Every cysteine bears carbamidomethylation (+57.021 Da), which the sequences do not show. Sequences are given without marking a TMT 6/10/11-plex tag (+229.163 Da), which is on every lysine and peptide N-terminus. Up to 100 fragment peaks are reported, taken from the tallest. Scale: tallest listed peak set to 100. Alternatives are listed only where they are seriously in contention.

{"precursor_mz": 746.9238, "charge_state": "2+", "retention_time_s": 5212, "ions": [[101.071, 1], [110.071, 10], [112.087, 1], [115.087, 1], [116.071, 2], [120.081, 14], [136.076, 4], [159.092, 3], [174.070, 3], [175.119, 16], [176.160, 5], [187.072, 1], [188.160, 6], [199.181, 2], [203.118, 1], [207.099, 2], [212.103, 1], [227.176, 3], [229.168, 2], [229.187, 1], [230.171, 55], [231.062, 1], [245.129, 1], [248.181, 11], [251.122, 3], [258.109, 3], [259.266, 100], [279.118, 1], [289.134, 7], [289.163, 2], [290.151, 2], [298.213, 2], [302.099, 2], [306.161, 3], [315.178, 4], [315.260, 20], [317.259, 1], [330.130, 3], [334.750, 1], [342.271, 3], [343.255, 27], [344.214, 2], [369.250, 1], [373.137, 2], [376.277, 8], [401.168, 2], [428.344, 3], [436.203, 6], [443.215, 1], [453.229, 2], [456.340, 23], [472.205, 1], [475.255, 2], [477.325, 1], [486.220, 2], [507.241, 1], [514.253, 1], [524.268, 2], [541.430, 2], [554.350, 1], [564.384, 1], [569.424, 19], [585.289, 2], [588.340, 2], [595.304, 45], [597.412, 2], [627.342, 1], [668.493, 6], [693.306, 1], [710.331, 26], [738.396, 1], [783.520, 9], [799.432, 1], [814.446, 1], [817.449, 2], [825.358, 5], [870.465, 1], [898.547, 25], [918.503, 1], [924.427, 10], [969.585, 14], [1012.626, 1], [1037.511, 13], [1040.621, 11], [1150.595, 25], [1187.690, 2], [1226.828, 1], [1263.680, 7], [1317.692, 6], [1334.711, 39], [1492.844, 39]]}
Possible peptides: {"ILIVDDAAFMR": "very high, 99%"}
Formula: C65[13C]4H114N15[15N]O18S
Theoretical neutral mass: 1491.8322 Da
Precursor error: +0.5 ppm
Intensity explained: 64%
From protein: Chemotaxis protein CheY (cheY, P24072)
Protein positions: 5-15
Assigned peaks:
* 112.087 = imm. R-NH3
* 120.081 = imm. F
* 175.119 = y1
* 187.072 = int(DA)
* 199.181 = int(LI-CO)
* 227.176 = int(LI)
* 230.171 = whole tag
* 231.062 = int(DD)
* 251.122 = int(FM-CO)
* 258.109 = int(DAA)
* 279.118 = int(FM)
* 289.134 = y2-NH3
* 290.151 = int(AAF)
* 302.099 = int(DDA)
* 306.161 = y2
* 315.260 = a1
* 330.130 = int(VDD)
* 343.255 = b1
* 373.137 = int(DDAA)
* 401.168 = int(VDDA)
* 428.344 = a2
* 436.203 = y3-NH3
* 443.215 = int(IVDD)
* 453.229 = y3
* 456.340 = b2
* 507.241 = y4-NH3
* 524.268 = y4
* 541.430 = a3
* 569.424 = b3
* 595.304 = y5
* 668.493 = b4
* 693.306 = y6-NH3
* 710.331 = y6
* 783.520 = b5
* 825.358 = y7
* 898.547 = b6
* 924.427 = y8
* 969.585 = b7
* 1012.626 = a8
* 1037.511 = y9
* 1040.621 = b8
* 1150.595 = y10
* 1187.690 = b9
* 1492.844 = prec

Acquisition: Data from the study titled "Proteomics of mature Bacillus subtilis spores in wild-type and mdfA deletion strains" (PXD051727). Organism: Bacillus subtilis PY79. The sample was digested using trypsin. The peptides were measured on Orbitrap Fusion.